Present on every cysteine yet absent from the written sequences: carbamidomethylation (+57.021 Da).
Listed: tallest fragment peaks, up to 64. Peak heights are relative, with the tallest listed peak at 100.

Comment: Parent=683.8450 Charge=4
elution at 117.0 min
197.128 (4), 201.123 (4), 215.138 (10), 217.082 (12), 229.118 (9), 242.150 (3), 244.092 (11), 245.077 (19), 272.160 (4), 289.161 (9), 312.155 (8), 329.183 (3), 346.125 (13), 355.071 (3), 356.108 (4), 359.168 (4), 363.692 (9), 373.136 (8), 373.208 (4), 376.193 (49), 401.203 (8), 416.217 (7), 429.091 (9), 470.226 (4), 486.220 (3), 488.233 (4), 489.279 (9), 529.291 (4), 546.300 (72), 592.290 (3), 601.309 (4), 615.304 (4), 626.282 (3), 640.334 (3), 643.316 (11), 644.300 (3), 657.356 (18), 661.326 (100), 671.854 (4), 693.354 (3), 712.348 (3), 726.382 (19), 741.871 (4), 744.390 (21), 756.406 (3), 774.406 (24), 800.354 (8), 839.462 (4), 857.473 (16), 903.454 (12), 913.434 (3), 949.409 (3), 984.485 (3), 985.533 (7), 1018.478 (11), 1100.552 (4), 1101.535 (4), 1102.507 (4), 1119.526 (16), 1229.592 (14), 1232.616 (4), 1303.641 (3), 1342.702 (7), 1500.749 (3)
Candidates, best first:
- KATDLQSIQDEISALTDEIDGISNR, probability 0.99
PTMs: none; Molecular formula: C113H190N32O46; Calculated monoisotopic mass: 2731.3512 Da; Cleavages seen: 20 of 24; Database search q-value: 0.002; From protein: Flagellin (hag, P02968); Protein positions: 105-129; Peptide ends: one end was not made by the enzyme
Peak labels:
int. LT-H2O: 197.128
int. SI: 201.123
int. LT: 215.138
int. TD: 217.082
int. DL: 229.118
int. LQ: 242.150
int. QD: 244.092
int. DE: 245.077
int. ISA: 272.160
y(2): 289.161
b(6)++: 329.183
int. TDE: 346.125
y(3)-NH3: 359.168
b(7)-H2O++: 363.692
int. QDE: 373.136
int. SALT: 373.208
y(3): 376.193
int. ATDL: 401.203
b(4): 416.217
int. IQDE: 486.220
y(4): 489.279
b(5): 529.291
y(5): 546.300
b(11)++: 615.304
b(6)-NH3: 640.334
y(6)-H2O: 643.316
y(6)-NH3: 644.300
b(6): 657.356
y(6): 661.326
b(12)++: 671.854
b(7)-H2O: 726.382
b(14)-H2O++: 741.871
b(7): 744.390
y(7)-H2O: 756.406
y(7): 774.406
b(8)-H2O: 839.462
b(8): 857.473
y(8): 903.454
b(9): 985.533
y(9): 1018.478
b(10): 1100.552
y(10)-NH3: 1102.507
y(10): 1119.526
b(11): 1229.592
y(11): 1232.616
y(12): 1303.641
b(12): 1342.702
b(14): 1500.749

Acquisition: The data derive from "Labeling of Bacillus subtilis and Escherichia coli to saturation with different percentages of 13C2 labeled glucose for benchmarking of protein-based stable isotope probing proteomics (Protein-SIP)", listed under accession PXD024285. Species listed for the study: Escherichia coli and Bacillus subtilis subsp. subtilis 6051-HGW. Sample details: strain: ATCC 6051; material: cells; medium: Bacillus minimal medium with glucose; treatment: glucose-2-13C labeling; dose: 0% 13C2 glucose (natural abundance). Protease for the digest: trypsin. The fragmentation method was HCD, and the measurements were made on Q Exactive Plus.